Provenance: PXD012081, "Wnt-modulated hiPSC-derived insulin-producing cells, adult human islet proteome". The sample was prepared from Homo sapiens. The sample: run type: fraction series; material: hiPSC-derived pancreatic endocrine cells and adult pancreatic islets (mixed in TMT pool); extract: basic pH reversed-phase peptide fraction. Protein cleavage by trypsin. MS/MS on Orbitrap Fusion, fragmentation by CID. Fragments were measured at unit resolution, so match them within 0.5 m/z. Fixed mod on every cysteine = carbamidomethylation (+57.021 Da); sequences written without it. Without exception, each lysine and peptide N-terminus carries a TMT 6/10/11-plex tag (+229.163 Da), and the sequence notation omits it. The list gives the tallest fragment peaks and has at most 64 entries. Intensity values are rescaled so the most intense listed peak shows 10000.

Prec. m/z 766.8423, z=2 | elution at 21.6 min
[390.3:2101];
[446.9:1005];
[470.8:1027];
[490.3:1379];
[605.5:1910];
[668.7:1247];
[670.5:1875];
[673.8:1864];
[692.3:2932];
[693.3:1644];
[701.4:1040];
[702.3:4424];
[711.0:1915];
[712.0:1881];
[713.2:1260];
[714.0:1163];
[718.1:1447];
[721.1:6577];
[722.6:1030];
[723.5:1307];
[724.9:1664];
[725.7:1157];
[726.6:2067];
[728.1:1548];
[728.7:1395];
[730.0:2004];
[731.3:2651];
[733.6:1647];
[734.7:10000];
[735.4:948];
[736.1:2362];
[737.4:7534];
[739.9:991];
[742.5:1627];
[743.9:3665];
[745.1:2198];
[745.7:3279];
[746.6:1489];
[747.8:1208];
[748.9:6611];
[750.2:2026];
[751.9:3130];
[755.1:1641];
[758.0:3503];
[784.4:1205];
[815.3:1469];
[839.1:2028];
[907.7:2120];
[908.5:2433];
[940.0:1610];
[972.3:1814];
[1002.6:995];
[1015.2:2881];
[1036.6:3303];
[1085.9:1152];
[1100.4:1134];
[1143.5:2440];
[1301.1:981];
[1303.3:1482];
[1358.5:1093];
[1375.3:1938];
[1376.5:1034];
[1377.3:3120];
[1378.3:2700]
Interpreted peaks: y11 = 1143.5 | b1 +C = 390.3 | b4 +GAS = 605.5 | b5 +S = 692.3 | b8 +FTC = 1100.4 | b11 +SNG = 1358.5 | a3 = 490.3 | p-H2O^2 = 758.0 | b5 13C = 693.3
Candidate: CGASSFTCSNGR
Est. probability: 90%
Next best: none
Chemical formula: C57[13C]4H98N19[15N]O22S2 | Theoretical neutral mass: 1531.6711 Da | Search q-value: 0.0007 | Organism: Homo sapiens